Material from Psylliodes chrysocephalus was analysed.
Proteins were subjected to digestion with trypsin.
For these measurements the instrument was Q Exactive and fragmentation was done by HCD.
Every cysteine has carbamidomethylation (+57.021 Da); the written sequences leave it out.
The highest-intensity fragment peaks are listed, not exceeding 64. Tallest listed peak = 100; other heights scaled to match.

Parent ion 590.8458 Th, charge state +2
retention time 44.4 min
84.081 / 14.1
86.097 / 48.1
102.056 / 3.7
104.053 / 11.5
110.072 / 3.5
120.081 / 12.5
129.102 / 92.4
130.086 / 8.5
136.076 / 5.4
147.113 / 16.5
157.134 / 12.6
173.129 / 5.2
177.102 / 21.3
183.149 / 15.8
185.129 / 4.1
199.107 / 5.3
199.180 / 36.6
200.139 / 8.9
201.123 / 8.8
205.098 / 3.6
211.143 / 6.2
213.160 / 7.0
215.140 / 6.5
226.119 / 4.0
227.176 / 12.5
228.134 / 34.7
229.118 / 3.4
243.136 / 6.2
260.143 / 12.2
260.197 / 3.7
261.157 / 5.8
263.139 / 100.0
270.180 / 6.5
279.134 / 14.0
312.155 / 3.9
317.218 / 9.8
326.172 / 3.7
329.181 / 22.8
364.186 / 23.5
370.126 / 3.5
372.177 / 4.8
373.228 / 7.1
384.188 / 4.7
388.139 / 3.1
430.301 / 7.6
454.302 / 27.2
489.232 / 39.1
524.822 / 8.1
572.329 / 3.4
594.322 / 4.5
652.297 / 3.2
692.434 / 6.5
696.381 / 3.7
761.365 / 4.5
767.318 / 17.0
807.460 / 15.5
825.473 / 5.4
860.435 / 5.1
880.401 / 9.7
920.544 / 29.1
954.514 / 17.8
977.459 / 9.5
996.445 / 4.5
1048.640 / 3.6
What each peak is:
y1-18	129.102
L/I immonium	86.097
y8	920.544
y1	147.113
y7	807.460
K-17 immonium	84.081
b2	260.143
M immonium	104.053
y3	317.218
y1-17	130.086
y9^2	524.822
y4	430.301
b3	373.228
y6	692.434
VLG internal	270.180
Y immonium	136.076
y2	260.197
y9	1048.640
Ranking:
1. MKLDYVLGLK at M+1 (0.90)
2. LIEEELPPIK (0.05)
Another sequence also explains some of the peaks.
Modifications: none | Calculated mass: 1178.6733 Da | Matched intensity: 35% | Bond coverage: 8 of 9 | Neutral mass: 1179.677 Da (M+1 peak) | Order not shown by the fragments: Y5-V6
Probably mixed in: GFPLDEDFNK, charge 2, m/z 591.28; its peaks: b2 205.098, y2 261.157, y5 652.297, y6 767.318, y7 880.401, y8 977.459